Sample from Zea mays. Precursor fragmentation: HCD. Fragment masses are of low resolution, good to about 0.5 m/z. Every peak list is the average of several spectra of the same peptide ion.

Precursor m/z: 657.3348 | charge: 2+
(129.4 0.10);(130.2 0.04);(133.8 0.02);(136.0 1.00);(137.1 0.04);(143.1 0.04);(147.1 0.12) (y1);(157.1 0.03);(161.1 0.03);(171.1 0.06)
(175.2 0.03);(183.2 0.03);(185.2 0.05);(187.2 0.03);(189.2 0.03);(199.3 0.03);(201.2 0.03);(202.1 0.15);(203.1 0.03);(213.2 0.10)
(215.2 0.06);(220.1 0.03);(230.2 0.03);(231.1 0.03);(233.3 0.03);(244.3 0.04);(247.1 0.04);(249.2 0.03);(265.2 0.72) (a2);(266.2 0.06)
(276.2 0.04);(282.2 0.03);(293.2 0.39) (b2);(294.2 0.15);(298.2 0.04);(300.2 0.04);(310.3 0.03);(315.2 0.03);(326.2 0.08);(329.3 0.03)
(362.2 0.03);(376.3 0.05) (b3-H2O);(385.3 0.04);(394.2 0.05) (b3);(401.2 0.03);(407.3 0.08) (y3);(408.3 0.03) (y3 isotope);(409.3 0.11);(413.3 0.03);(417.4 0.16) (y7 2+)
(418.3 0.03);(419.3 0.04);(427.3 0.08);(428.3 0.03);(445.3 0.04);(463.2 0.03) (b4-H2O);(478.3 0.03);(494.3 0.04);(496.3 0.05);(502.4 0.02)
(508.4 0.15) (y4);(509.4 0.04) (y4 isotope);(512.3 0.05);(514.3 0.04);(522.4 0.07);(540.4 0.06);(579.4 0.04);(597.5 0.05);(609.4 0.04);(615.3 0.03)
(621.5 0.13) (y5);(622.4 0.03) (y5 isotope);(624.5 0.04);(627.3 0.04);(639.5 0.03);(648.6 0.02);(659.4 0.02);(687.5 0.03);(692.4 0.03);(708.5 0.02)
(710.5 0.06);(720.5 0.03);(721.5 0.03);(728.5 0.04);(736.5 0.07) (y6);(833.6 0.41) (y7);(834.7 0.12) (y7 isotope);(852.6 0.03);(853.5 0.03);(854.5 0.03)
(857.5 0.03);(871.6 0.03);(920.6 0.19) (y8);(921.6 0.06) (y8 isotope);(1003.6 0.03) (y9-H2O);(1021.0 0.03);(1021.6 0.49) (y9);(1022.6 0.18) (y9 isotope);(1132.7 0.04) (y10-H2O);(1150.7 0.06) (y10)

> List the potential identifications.
YETSPDITLFK - 99%